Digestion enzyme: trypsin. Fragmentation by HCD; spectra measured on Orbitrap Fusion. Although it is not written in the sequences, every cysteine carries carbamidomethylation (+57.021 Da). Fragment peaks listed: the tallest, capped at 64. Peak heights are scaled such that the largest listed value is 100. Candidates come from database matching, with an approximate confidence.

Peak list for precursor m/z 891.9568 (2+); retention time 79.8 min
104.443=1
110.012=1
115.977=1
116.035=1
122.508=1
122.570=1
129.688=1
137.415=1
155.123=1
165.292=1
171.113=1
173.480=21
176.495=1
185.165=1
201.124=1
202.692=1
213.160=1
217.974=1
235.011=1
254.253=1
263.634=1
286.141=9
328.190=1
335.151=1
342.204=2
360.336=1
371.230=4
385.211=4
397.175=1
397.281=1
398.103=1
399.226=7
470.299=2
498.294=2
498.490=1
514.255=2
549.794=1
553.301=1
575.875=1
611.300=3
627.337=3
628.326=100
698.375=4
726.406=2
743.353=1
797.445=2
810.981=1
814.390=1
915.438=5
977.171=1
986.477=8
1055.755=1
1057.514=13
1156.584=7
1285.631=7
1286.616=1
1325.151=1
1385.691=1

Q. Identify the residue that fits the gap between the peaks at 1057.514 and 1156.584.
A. The residue matching the gap of 99.070 is valine (V), residue mass 99.068.

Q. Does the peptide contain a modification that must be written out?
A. No modification to report.

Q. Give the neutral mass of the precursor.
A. The m/z less the proton mass (1.00728), all multiplied by 2, is 1781.899 Da.

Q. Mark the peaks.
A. {"335.151": "y2 +CR", "628.326": "y5 +PPV", "743.353": "y6 +D", "814.390": "y7 +A", "915.438": "y8 +T", "986.477": "y9 +A", "1057.514": "y10 +A", "1156.584": "y11 +V", "1285.631": "y12 +E", "171.113": "b2 +GL", "286.141": "b3 +D", "399.226": "b4 +L", "498.294": "b5 +V", "627.337": "b6 +E", "726.406": "b7 +V", "797.445": "b8 +A", "611.300": "y5-NH3", "371.230": "a4", "470.299": "a5", "185.165": "int(LV-CO)", "213.160": "int(LV)", "328.190": "int(DLV)", "342.204": "int(LDL)"}

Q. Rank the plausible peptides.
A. GLDLVEVAATADPPVCR [firm]

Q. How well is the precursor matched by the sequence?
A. The mass error is +0.5 ppm, as the calculated m/z is 891.9564.

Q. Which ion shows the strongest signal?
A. m/z 628.326 = y5; the last 5 residues (PPVCR), charge 1+.

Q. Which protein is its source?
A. Translation initiation factor IF-3 (infC, Q728R6), residues 47 to 63.

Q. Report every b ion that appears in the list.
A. b2, b3, b4, b5, b6, b7 and b8.